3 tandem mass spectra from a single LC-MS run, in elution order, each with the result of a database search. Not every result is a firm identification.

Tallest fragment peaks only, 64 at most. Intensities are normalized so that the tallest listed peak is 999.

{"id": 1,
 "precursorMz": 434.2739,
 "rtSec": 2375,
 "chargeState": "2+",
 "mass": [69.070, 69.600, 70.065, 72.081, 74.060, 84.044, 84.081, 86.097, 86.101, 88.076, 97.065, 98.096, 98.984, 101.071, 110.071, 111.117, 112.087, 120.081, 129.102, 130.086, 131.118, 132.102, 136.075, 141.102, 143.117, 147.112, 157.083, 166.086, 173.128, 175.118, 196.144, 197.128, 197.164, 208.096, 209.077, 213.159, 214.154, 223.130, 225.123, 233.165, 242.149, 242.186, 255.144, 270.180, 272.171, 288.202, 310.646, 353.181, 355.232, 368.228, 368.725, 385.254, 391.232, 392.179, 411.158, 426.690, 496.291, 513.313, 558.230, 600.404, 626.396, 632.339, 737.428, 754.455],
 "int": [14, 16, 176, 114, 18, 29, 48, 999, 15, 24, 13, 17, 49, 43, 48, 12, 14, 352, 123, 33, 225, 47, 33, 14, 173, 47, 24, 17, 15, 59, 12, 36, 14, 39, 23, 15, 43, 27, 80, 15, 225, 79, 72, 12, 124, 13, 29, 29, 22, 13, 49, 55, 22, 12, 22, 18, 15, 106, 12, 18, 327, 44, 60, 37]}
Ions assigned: Imm-P 70.065, Imm-Q-NH3 84.044, Imm-L/I 86.097, Imm-Q 101.071, Imm-R-NH3 112.087, y1 175.118, a2 214.154, b2-NH3 225.123, b2 242.149, y2-NH3 255.144, y2 272.171, b3 355.232, y3-NH3 368.228, y3 385.254, y4-NH3 496.291, y4 513.313, y5 626.396, y6-NH3 737.428, y6 754.455
Peptide matches:
* LQLQIPR [99%]
Chemical formula: C39H70N12O10; Error: -0.6 ppm; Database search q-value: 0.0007

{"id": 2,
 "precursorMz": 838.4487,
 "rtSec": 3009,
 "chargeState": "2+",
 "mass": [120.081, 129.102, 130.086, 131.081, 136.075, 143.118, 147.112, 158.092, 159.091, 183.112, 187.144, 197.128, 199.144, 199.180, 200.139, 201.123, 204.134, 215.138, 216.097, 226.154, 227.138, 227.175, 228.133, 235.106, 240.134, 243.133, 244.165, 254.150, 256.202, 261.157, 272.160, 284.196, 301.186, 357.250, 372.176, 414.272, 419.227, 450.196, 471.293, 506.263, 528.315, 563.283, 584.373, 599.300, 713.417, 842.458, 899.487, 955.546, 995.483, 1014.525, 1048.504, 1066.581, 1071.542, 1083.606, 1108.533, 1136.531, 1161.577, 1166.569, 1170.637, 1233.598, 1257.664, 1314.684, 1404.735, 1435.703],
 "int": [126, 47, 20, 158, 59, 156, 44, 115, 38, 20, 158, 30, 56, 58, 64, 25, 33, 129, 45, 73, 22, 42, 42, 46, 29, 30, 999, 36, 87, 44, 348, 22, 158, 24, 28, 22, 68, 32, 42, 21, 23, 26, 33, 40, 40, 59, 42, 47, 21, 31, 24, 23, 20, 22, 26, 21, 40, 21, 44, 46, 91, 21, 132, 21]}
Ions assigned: Imm-F 120.081, y1-H2O 129.102, y1-NH3 130.086, a1 131.081, y1 147.112, int LN-CO 200.139, int IE-CO 215.138, int SQ 216.097, y2-H2O 226.154, y2-NH3 227.138, int LN 228.133, int FS 235.106, int IE 243.133, y2 244.165, b2-H2O 254.150, int LF 261.157, b2 272.160, y3 357.250, int IEE 372.176, b3 419.227, int FSSQ 450.196, y4 471.293, b4 506.263, y5 584.373, y6 713.417, y7 842.458, y8 955.546, y9-NH3 1066.581, y9 1083.606, y10 1170.637, y11 1257.664, y12 1404.735
Peptide matches:
* [+57.0215]-TLFSSQIEELNLPK [65%]

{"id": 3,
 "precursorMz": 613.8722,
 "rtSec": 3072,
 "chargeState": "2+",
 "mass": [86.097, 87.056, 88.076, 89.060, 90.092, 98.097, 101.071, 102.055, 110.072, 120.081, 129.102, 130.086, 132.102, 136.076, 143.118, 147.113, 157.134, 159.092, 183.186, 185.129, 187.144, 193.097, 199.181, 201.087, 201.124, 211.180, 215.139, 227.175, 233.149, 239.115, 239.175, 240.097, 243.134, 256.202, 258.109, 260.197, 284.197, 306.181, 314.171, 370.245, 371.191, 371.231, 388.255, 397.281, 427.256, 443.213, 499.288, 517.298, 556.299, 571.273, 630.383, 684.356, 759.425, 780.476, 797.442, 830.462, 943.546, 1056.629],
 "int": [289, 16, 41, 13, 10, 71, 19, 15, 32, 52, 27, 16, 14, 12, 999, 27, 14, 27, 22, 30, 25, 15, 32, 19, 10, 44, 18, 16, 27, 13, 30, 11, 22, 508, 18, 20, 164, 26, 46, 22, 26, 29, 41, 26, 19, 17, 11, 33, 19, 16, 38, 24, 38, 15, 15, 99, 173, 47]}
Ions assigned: Imm-L/I 86.097, Imm-Q 101.071, Imm-E 102.055, y1-H2O 129.102, y1-NH3 130.086, a1 143.118, y1 147.113, int LA-CO 157.134, int LA 185.129, int LL-CO 199.181, int AE 201.087, int EL-CO 215.139, int LL 227.175, int EQ-H2O 240.097, int EL 243.134, a2 256.202, int EQ 258.109, y2 260.197, b2 284.197, int LAE 314.171, y3-H2O 370.245, int LEQ 371.191, y3-NH3 371.231, y3 388.255, b3 397.281, int LLAE 427.256, int AELE 443.213, y4-H2O 499.288, y4 517.298, y5 630.383, y6 759.425, y7 830.462, y8 943.546, y9 1056.629
Peptide matches:
* [+57.0215]-ILLAELEQLK [90%]
Chemical formula: C56H99N13O17; Error: +1.4 ppm; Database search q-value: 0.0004

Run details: Sample conditions: genotype: wild type; material: lung. Peptides were produced with trypsin as the protease. The fragments were produced by HCD.